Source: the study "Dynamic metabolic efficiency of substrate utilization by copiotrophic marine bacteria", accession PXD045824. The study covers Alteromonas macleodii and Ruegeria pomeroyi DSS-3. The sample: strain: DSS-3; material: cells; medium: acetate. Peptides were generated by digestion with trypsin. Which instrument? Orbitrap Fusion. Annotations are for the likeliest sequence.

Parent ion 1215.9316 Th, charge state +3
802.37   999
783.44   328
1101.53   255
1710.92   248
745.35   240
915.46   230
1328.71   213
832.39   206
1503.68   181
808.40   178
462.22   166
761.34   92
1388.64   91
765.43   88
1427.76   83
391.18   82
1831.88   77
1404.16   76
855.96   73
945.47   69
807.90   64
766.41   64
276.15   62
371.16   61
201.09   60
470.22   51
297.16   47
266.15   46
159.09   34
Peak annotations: 159.09 [imm W]; 276.15 [y2]; 371.16 [int PGSE]; 391.18 [y3]; 462.22 [y4]; 470.22 [int PGSEV]; 745.35 [y6]; 765.43 [b8-H2O]; 766.41 [b8-NH3]; 783.44 [b8]; 802.37 [y7]; 915.46 [y8]; 1101.53 [y9]; 1388.64 [y12]; 1503.68 [y13]
Candidate: LGASVQNIPGSEVYQALSSGAIDGTEWIGPWADEK
Confidence: 0.90
PTMs: none; Chemical formula: C162H245N41O55; Mass error: +2.6 ppm; Explained intensity: 66%; Bond coverage: 10 of 34; Source protein: Bacterial extracellular solute-binding protein, family 7 (SPO2573, Q5LQB9); Residues: 190-224; Neutral mass: 3644.773 Da; Residues the ladder does not order: L1-I8, P9-I22, G24-E26, P30-W31, E34-K35